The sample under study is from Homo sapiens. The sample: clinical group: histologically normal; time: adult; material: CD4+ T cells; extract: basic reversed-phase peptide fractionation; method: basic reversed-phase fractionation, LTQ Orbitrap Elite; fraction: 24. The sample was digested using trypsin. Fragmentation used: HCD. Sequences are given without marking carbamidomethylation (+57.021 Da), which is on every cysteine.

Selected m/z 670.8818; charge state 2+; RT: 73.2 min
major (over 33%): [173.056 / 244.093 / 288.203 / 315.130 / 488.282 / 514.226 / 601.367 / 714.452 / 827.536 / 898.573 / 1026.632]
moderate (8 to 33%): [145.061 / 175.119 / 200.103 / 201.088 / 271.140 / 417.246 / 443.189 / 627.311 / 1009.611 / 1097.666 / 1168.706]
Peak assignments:
- y1, 175.119
- y2, 288.203
- y3, 417.246
- y4, 488.282
- y5, 601.367
- y6, 714.452
- y7, 827.536
- y8, 898.573
- y9, 1026.632
- y10, 1097.666
- y11, 1168.706
- b1, 173.056
- b2, 244.093
- b3, 315.130
- b4, 443.189
- b5, 514.226
- b6, 627.311
- y9-NH3, 1009.611
- a1, 145.061
- AQ internal, 200.103
- AE internal, 201.088
- AAQ internal, 271.140
Shortlist:
  [Carbamyl]-EAAQALLLAELR 0.99
Mods: carbamylation on the N-terminus | Elemental formula: C58H101N17O19 | Calculated mass: 1339.7460 Da | Explained intensity: 100% | Protein's organism: Homo sapiens | Observed mass: 1339.749 Da | Order taken from the database: none